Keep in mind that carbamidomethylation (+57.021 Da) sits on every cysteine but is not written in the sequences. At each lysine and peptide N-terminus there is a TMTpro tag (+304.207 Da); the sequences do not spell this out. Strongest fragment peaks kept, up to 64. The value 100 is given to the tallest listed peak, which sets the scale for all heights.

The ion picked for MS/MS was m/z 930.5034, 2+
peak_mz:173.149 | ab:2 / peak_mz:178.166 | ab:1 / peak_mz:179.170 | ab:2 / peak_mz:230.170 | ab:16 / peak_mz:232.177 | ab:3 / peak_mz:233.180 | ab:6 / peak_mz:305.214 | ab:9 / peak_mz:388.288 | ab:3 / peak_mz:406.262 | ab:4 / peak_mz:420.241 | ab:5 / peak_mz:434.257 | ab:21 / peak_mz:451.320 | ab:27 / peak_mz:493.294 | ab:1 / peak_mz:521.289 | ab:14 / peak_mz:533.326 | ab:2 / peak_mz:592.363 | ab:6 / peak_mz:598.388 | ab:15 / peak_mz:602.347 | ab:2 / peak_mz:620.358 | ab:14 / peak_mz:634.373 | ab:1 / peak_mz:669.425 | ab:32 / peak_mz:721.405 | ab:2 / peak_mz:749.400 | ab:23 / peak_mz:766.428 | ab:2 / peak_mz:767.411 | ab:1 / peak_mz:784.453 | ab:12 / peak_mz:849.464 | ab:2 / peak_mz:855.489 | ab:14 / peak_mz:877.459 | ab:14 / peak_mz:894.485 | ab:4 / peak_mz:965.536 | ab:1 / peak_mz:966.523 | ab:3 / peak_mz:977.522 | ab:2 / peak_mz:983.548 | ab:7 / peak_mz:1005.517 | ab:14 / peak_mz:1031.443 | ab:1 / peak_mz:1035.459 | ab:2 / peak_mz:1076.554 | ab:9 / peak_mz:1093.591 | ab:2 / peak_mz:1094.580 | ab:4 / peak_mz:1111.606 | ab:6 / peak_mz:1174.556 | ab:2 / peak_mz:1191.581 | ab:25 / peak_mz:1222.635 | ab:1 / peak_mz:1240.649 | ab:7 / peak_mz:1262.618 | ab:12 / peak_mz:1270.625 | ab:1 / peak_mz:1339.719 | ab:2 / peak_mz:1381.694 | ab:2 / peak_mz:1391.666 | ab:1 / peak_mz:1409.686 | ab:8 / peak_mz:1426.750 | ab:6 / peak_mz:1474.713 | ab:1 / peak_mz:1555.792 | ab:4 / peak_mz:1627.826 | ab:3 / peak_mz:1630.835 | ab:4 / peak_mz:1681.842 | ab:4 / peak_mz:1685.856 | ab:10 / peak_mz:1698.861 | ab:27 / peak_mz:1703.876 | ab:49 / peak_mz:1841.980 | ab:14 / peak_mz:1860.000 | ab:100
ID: ESVEQQADAFK, very high, 99%
PTMs: only the fixed ones; Calculated monoisotopic mass: 1858.9922 Da; Bonds covered: 10 of 10; From protein: Dynamin-like GTPase OPA1, mitochondrial (OPA1, A0A9F5N2A1); Organism: Python bivittatus; Neutral mass: 1858.992 Da
Fragment ions:
y1 451.320
y2 598.388
y3 669.425
y4 784.453
y5 855.489
y6 983.548
y7 1111.606
y8 1240.649
y9 1339.719
y10 1426.750
b1 434.257
b2 521.289
b3 620.358
b4 749.400
b5 877.459
b6 1005.517
b7 1076.554
b8 1191.581
b9 1262.618
b10 1409.686
y6-18 965.536
y6-17 966.523
y7-18 1093.591
y7-17 1094.580
y8-18 1222.635
b3-18 602.347
b8-17 1174.556
b10-18 1391.666
a1 406.262
a2 493.294
a3 592.363
a4 721.405
a5 849.464
a6 977.522
a10 1381.694
p 1860.000
intact tag 305.214

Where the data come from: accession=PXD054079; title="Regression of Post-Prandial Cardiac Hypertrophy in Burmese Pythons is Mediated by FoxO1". The sample was obtained from Python bivittatus. Sample conditions: material: heart ventricle tissue; mixed: pooled feeding timepoints (TMT multiplex). Protease used: trypsin. Which instrument? Q Exactive HF-X. Processing: isotope clusters collapsed and converted to charge 1; other peaks left as measured.